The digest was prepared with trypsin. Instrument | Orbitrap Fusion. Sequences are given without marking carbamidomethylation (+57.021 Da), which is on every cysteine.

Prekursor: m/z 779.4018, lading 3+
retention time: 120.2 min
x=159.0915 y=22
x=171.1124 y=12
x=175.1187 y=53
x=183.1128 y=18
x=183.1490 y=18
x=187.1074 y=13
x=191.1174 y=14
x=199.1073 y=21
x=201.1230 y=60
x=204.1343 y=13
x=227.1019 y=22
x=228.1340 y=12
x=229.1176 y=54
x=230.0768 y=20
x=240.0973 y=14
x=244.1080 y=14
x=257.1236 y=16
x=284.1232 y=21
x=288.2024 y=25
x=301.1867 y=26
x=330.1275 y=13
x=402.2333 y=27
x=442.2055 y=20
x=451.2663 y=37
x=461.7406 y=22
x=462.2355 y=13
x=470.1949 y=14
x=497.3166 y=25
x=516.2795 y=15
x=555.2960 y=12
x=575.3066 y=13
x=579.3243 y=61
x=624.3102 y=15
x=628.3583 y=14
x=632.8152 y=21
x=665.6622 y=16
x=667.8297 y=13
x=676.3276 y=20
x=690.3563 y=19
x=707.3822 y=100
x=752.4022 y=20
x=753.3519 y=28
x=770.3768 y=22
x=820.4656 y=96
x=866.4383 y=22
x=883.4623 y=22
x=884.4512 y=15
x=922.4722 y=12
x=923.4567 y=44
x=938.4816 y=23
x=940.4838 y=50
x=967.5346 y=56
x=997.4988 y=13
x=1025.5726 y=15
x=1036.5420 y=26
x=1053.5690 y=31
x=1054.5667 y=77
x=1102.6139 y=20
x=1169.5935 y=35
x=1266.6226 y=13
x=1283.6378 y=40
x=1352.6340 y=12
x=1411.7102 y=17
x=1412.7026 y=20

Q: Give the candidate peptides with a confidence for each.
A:
1. QQLRDELGLNDSFLQQYIR	99%

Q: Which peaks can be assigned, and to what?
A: 175.1187 [y1], 288.2024 [y2], 451.2663 [y3], 579.3243 [y4], 707.3822 [y5], 820.4656 [y6], 967.5346 [y7], 1054.5667 [y8], 1169.5935 [y9], 1283.6378 [y10], 257.1236 [b2], 770.3768 [b6], 883.4623 [b7], 940.4838 [b8], 1053.5690 [b9], 690.3563 [y5-17], 240.0973 [b2-17], 624.3102 [b5-17], 753.3519 [b6-17], 866.4383 [b7-17], 922.4722 [b8-18], 923.4567 [b8-17], 461.7406 [b8-18(2+)], 462.2355 [b8-17(2+)], 1036.5420 [b9-17], 575.3066 [b10-18(2+)], 632.8152 [b11-18(2+)], 1352.6340 [b12-17], 676.3276 [b12-18(2+)], 1025.5726 [a9], 171.1124 [int. LG], 228.1340 [int. LN], 230.0768 [int. ND]
Likely also present: EVLPEGWLSADTVWHVNPTGK (3+, m/z 779.06): 204.1343 [y2], 229.1176 [b2], 402.2333 [y4], 516.2795 [y5], 752.4022 [y7], 938.4816 [y8]